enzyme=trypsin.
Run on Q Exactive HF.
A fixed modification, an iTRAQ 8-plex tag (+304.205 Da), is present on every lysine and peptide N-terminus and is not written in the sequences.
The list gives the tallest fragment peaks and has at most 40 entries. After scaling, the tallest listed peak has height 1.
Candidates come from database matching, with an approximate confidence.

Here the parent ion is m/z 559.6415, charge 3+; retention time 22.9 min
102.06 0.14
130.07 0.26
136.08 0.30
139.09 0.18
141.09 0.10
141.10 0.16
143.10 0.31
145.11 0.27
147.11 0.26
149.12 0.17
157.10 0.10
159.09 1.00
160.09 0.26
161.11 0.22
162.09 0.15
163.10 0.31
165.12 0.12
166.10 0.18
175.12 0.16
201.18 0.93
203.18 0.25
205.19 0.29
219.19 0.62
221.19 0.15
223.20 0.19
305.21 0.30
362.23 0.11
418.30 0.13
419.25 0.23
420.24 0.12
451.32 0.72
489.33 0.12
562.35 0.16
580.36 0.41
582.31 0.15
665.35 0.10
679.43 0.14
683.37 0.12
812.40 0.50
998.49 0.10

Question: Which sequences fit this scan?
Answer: GGYTEWVEK - 99%

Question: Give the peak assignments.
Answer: 451.32 -> y1; 580.36 -> y2; 679.43 -> y3; 362.23 -> b1; 419.25 -> b2; 582.31 -> b3; 683.37 -> b4; 812.40 -> b5; 998.49 -> b6; 562.35 -> y2-H2O; 665.35 -> b4-H2O; 102.06 -> Imm-E; 136.08 -> Imm-Y; 159.09 -> Imm-W; 305.21 -> whole tag